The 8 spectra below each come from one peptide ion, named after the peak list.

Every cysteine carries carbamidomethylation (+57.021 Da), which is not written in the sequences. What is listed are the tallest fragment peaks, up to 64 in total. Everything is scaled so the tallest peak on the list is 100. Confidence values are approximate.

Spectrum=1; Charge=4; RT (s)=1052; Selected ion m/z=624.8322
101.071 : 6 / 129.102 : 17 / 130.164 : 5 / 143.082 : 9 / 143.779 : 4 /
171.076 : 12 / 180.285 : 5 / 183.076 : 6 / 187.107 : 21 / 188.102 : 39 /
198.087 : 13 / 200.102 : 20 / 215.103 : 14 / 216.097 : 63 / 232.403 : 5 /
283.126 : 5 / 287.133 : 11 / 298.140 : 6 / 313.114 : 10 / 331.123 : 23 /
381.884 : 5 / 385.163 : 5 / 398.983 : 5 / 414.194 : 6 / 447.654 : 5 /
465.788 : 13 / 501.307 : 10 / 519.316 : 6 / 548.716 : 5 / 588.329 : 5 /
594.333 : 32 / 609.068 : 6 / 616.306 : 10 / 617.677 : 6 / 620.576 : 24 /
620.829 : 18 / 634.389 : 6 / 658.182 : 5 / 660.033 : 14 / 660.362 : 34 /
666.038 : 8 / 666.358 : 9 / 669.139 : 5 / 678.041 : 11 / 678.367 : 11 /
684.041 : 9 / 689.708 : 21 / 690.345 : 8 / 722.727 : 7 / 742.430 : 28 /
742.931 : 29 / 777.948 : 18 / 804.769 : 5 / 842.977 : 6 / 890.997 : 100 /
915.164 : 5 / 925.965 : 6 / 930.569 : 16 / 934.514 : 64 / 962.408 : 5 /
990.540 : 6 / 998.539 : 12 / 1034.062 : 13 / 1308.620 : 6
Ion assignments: 634.389 is y6, 930.569 is y9 +PAK, 465.788 is y9²⁺, 501.307 is y10²⁺ +A, 742.430 is y14²⁺, 777.948 is y15²⁺ +A, 890.997 is y17²⁺ +PE, 594.333 is y17³⁺, 934.514 is y18²⁺ +S, 998.539 is y19²⁺ +Q, 1034.062 is y20²⁺ +A, 689.708 is y20³⁺, 722.727 is y21³⁺ +V, 216.097 is b2 +NT, 331.123 is b3 +D, 129.102 is y1-H2O, 198.087 is b2-H2O, 313.114 is b3-H2O, 188.102 is a2, 620.576 is precursor-NH3⁴⁺, 187.107 is internal DV-CO, 200.102 is internal AQ, 215.103 is internal DV, 287.133 is internal AQS, 298.140 is internal PEA, 414.194 is internal DVAQ, 101.071 is immonium Q, 620.829 is precursor-NH3⁴⁺ M+1, 742.931 is y14²⁺ M+1
Proposed peptides:
- NTDVAQSPEAPKQEAPAKKKSGSK | 90%
Modified residues: none; Source protein: Ribosome-binding protein 1 (RRBP1, Q9P2E9); Location: 609-632

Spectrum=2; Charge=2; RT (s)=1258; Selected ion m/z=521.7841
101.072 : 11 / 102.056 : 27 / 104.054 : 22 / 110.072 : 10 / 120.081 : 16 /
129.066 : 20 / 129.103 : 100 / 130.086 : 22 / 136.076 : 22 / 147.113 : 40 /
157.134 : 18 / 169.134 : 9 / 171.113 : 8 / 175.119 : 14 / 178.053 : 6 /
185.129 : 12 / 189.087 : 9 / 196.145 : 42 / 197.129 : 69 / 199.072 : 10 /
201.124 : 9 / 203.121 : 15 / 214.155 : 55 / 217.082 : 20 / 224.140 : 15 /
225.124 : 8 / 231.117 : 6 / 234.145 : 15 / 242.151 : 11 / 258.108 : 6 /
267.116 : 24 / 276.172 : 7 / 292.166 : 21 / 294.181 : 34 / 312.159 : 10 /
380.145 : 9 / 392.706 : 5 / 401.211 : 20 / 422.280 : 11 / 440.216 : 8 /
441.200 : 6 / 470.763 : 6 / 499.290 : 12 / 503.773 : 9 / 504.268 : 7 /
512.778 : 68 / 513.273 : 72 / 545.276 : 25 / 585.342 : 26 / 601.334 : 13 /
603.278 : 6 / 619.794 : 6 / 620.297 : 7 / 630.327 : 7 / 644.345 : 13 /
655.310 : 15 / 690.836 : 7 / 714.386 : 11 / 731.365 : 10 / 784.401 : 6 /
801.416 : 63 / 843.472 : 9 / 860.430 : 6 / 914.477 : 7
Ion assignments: 147.113 is y1 +K, 294.181 is y2 +F, 422.280 is y3 +K, 585.342 is y4 +Y, 714.386 is y5 +E, 801.416 is y6 +S, 401.211 is y6²⁺, 242.151 is b2 +QI, 129.103 is y1-H2O, 130.086 is y1-NH3, 276.172 is y2-H2O, 224.140 is b2-H2O, 225.124 is b2-NH3, 312.159 is b3-NH3, 440.216 is b4-H2O, 441.200 is b4-NH3, 603.278 is b5-H2O, 101.072 is a1, 214.155 is a2, 512.778 is precursor-H2O²⁺, 513.273 is precursor-NH3²⁺, 189.087 is internal SE-CO, 199.072 is internal SE-H2O, 201.124 is internal IS, 217.082 is internal SE, 292.166 is internal YK, 380.145 is internal SEY, 102.056 is immonium E, 120.081 is immonium F, 136.076 is immonium Y
Proposed peptides:
- QISEYKFK | 99%
Modified residues: none; Source protein: Leucine-rich repeat flightless-interacting protein 2 (LRRFIP2, Q9Y608); Location: 629-636

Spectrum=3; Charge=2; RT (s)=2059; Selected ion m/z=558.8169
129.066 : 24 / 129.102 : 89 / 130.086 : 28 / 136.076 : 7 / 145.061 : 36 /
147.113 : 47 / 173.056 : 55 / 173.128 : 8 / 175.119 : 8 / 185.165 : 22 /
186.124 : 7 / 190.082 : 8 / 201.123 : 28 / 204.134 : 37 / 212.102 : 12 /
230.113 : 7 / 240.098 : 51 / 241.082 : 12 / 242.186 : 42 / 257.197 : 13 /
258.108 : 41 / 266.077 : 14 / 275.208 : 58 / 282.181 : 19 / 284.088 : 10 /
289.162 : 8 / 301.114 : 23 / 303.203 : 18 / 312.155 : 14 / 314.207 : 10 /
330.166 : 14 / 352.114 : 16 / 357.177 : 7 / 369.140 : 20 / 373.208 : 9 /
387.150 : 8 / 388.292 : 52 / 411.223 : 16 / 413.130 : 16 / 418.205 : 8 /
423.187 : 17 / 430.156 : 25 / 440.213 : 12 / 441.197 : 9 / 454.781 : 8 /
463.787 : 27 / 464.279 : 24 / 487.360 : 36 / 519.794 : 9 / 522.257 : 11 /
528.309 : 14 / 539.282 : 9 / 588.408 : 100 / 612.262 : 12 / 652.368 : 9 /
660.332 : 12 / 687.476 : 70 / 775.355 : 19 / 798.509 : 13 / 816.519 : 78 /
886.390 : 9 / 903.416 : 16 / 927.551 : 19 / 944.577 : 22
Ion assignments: 147.113 is y1 +K, 275.208 is y2 +K, 388.292 is y3 +L, 487.360 is y4 +V, 588.408 is y5 +T, 687.476 is y6 +V, 816.519 is y7 +E, 944.577 is y8 +Q, 173.056 is b1 +[+43.0058]-E, 301.114 is b2 +Q, 430.156 is b3 +E, 129.102 is y1-H2O, 130.086 is y1-NH3, 257.197 is y2-H2O, 798.509 is y7-H2O, 927.551 is y8-NH3, 463.787 is y8-H2O²⁺, 464.279 is y8-NH3²⁺, 284.088 is b2-NH3, 413.130 is b3-NH3, 612.262 is b5-H2O, 145.061 is a1, 173.128 is internal VT-CO, 201.123 is internal VT, 230.113 is internal QE-CO, 240.098 is internal QE-H2O, 242.186 is internal LK, 258.108 is internal QE, 312.155 is internal EVT-H2O, 314.207 is internal TVL, 330.166 is internal EVT, 357.177 is internal QEV
Proposed peptides:
- [+43.0058]-EQEVTVLKK | 99%
Modified residues: carbamylation on the N-terminus; Source protein: Myosin-11 (MYH11, P35749); Location: 1173-1181

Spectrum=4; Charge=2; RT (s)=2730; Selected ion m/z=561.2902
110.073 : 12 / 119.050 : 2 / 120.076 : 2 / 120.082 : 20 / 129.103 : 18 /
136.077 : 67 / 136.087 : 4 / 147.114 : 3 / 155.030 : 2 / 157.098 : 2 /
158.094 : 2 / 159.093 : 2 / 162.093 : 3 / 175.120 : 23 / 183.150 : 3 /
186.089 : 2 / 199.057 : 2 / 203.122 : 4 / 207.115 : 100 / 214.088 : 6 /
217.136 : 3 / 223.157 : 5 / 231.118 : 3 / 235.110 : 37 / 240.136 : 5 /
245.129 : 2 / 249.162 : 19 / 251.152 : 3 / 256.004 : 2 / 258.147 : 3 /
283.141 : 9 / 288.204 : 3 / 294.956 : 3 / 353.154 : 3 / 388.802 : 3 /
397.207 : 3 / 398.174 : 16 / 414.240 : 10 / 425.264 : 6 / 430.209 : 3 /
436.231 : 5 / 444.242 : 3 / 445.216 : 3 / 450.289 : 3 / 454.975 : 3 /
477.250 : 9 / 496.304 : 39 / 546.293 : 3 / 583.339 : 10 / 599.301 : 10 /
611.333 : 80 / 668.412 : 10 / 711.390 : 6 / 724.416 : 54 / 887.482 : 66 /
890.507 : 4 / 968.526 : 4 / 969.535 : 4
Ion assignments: 175.120 is y1 +R, 288.204 is y2 +I, 425.264 is y3 +H, 496.304 is y4 +A, 611.333 is y5 +N[+0.9840], 724.416 is y6 +I, 887.482 is y7 +Y, 444.242 is y7²⁺, 235.110 is b2 +SF, 398.174 is b3 +Y, 158.094 is y1-NH3, 207.115 is a2, 223.157 is internal HI-CO, 251.152 is internal HI, 110.073 is immonium H, 120.082 is immonium F, 136.077 is immonium Y
Proposed peptides:
- SFYIN[+0.9840]AHIR | 99%
Modified residues: deamidation on N5; Source protein: Lysophosphatidic acid receptor 4 (LPAR4, Q99677); Location: 321-329

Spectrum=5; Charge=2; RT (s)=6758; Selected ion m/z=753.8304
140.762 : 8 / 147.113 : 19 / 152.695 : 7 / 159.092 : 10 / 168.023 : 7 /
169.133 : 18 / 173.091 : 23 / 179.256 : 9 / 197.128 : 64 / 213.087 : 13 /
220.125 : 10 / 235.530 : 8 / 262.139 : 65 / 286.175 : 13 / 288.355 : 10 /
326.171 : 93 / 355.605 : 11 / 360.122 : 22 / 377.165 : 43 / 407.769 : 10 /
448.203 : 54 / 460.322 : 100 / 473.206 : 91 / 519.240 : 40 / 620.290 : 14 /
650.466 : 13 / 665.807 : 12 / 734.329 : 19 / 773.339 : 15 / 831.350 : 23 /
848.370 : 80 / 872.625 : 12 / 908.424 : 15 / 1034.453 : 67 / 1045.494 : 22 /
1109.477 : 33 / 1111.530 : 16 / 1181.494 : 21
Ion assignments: 147.113 is y1 +K, 262.139 is y2 +D, 377.165 is y3 +D, 448.203 is y4 +A, 519.240 is y5 +A, 620.290 is y6 +T, 734.329 is y7 +N, 848.370 is y8 +N, 1034.453 is y9 +W, 473.206 is b4, 831.350 is y8-NH3, 173.091 is internal TA, 159.092 is immonium W
Proposed peptides:
- [+42.0106]-LGEMWNNTAADDK | 99%
Modified residues: acetylation on the N-terminus

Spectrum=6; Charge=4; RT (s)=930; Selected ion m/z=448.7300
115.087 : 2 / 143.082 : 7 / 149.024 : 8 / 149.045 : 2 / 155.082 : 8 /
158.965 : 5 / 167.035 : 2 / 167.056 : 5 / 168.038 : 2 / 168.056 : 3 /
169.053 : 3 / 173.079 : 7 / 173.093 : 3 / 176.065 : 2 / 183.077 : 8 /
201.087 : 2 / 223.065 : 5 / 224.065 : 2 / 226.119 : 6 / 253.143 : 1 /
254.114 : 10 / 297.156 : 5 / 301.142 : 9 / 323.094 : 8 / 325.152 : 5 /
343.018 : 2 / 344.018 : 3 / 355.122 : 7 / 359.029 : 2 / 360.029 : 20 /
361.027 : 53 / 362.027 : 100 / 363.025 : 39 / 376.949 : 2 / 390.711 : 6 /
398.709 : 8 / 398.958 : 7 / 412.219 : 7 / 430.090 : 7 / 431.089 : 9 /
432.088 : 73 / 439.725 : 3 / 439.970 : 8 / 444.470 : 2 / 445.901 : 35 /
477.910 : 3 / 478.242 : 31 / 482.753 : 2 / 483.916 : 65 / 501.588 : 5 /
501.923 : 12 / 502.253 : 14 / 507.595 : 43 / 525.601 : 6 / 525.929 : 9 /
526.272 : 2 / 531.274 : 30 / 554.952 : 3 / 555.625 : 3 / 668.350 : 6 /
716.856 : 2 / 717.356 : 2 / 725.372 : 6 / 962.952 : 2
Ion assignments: 390.711 is y7²⁺, 482.753 is y9²⁺ +PS, 412.219 is y11³⁺ +NR, 668.350 is y12²⁺ +T, 445.901 is y12³⁺, 725.372 is y13²⁺ +N, 483.916 is y13³⁺, 507.595 is y14³⁺ +A, 531.274 is y15³⁺ +A, 398.709 is y15⁴⁺, 554.952 is y16³⁺ +A, 201.087 is b2 +EA, 716.856 is y13-NH3²⁺, 183.077 is b2-H2O, 254.114 is b3-H2O, 325.152 is b4-H2O, 173.093 is a2, 444.470 is precursor-NH3⁴⁺, 398.958 is y15⁴⁺ M+1, 717.356 is y13-NH3²⁺ M+1
Proposed peptides:
- EAAANTNRPSPGGHERK | 90%
Modified residues: none; Source protein: Nuclear protein 1 (NUPR1, O60356); Location: 49-65

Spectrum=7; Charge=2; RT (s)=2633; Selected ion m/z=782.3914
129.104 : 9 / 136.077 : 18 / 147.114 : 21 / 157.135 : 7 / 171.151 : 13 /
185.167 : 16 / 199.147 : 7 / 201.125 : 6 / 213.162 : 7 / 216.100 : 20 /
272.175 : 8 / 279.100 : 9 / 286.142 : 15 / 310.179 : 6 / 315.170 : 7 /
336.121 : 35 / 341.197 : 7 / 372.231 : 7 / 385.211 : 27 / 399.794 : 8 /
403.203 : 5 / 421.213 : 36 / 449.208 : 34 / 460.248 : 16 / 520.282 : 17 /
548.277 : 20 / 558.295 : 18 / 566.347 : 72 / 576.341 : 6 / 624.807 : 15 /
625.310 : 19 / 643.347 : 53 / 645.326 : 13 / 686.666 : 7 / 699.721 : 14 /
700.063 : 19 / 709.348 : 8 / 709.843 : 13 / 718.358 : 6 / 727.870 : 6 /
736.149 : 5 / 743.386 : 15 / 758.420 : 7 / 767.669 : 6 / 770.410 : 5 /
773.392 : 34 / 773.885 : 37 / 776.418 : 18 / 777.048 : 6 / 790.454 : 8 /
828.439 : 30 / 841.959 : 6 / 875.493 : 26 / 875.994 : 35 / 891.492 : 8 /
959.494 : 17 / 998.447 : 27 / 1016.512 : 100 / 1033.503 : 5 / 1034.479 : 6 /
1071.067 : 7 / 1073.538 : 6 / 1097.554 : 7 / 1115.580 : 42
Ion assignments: 147.114 is y1 +K, 341.197 is y3 +GH, 566.347 is y5 +PK, 828.439 is y7 +FD, 959.494 is y8 +M, 1016.512 is y9 +G, 1115.580 is y10 +V, 558.295 is y10²⁺, 643.347 is y12²⁺ +GL, 279.100 is b2 +YD, 336.121 is b3 +G, 449.208 is b4 +L, 548.277 is b5 +V, 998.447 is b9, 709.348 is b13²⁺, 129.104 is y1-H2O, 421.213 is a4, 520.282 is a5, 773.392 is precursor-H2O²⁺, 773.885 is precursor-NH3²⁺, 185.167 is internal LV-CO, 213.162 is internal LV, 286.142 is internal DGL, 385.211 is internal DGLV, 136.077 is immonium Y, 709.843 is b13²⁺ M+1
Proposed peptides:
- YDGLVGMFDPKGHK | 99%
Modified residues: none; Source protein: Histidine--tRNA ligase, mitochondrial (HARS2, P49590); Location: 364-377

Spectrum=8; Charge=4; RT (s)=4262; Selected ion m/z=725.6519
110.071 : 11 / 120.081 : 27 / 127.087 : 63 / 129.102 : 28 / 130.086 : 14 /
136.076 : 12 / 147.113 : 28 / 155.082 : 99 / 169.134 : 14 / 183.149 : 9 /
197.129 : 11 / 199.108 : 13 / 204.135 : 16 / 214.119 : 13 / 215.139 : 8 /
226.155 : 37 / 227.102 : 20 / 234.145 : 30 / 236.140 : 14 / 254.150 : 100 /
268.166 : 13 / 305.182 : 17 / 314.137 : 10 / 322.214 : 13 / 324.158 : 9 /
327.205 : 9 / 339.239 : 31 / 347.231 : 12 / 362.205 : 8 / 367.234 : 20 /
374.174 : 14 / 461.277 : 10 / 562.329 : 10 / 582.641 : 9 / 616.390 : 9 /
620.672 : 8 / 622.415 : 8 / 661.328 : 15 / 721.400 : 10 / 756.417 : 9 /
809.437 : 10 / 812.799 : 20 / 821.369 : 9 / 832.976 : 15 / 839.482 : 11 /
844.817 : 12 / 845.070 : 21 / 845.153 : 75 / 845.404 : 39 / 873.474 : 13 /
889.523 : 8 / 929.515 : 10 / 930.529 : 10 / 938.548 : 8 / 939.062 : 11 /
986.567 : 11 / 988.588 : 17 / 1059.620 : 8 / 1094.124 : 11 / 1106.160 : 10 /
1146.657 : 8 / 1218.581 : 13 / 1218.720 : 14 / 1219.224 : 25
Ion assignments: 147.113 is y1 +K, 234.145 is y2 +S, 347.231 is y3 +L, 461.277 is y4 +N, 155.082 is b2 +GP, 254.150 is b3 +V, 367.234 is b4 +L, 129.102 is y1-H2O, 130.086 is y1-NH3, 929.515 is y16-H2O²⁺, 236.140 is b3-H2O, 756.417 is b14-NH3²⁺, 127.087 is a2, 226.155 is a3, 339.239 is a4, 169.134 is internal PV-CO, 197.129 is internal PV, 199.108 is internal PE-CO, 215.139 is internal LT, 227.102 is internal PE, 314.137 is internal PES, 324.158 is internal PPE, 110.071 is immonium H, 120.081 is immonium F
Proposed peptides:
- GPVLPPESFVVLHRPNQDQILTNLSK with an M+1 precursor | 90%
Modified residues: none; Source protein: Procollagen C-endopeptidase enhancer 1 (PCOLCE, Q15113); Location: 409-434

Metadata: Sample: Homo sapiens. Protease used: trypsin. Fragmentation technique: HCD.